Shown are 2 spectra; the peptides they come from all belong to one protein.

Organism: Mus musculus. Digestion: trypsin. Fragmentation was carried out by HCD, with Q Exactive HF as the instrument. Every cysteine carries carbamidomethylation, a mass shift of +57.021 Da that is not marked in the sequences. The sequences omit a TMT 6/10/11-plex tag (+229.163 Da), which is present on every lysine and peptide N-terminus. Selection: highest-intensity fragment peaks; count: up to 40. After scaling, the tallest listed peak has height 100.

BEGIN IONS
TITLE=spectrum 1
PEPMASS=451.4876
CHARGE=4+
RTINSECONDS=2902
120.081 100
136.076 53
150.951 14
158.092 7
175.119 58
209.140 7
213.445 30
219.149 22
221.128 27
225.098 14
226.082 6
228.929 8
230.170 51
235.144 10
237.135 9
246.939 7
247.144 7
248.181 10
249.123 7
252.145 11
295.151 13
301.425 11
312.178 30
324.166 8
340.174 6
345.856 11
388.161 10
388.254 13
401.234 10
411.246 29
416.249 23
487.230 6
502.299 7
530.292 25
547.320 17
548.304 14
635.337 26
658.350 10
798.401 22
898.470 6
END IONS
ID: WNQTFVYSHVHR
How sure: 99%
Ions assigned: immonium F = 120.081 | immonium Y = 136.076 | y1-NH3 = 158.092 | y1 = 175.119 | internal HV-CO = 209.140 | internal FV-CO = 219.149 | internal TF-CO = 221.128 | internal SH = 225.098 | tag ion = 230.170 | internal HV = 237.135 | internal FV = 247.144 | internal TF = 249.123 | y2-NH3 = 295.151 | y2 = 312.178 | internal SHV = 324.166 | internal YSH = 388.161 | a1 = 388.254 | y3 = 411.246 | b1 = 416.249 | internal VYSH = 487.230 | a2 = 502.299 | b2 = 530.292 | y4 = 548.304 | y5 = 635.337 | b3 = 658.350 | y6 = 798.401

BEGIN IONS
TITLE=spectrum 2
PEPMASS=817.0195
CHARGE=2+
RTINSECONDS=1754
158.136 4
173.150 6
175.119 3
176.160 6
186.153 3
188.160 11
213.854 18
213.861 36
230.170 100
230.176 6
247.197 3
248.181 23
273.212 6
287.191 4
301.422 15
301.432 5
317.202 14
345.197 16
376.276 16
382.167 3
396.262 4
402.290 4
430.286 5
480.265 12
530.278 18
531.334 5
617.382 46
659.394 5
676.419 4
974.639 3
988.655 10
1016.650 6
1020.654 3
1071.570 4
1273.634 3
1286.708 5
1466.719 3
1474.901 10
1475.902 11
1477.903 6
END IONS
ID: SLTQKPGSK
How sure: 99%
Ions assigned: tag ion = 230.170 | b1 = 317.202 | y1 = 376.276 | a2 = 402.290 | b2 = 430.286 | b3 = 531.334 | y4 = 617.382 | b4 = 659.394 | y5 = 974.639 | a5 = 988.655 | b5 = 1016.650

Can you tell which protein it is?
Regulating synaptic membrane exocytosis protein 1 (Rims1, Q99NE5).

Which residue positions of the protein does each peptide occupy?
WNQTFVYSHVHR (644-655), SLTQKPGSK (1333-1341).

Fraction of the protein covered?
Coverage 1% (21/1463 residues).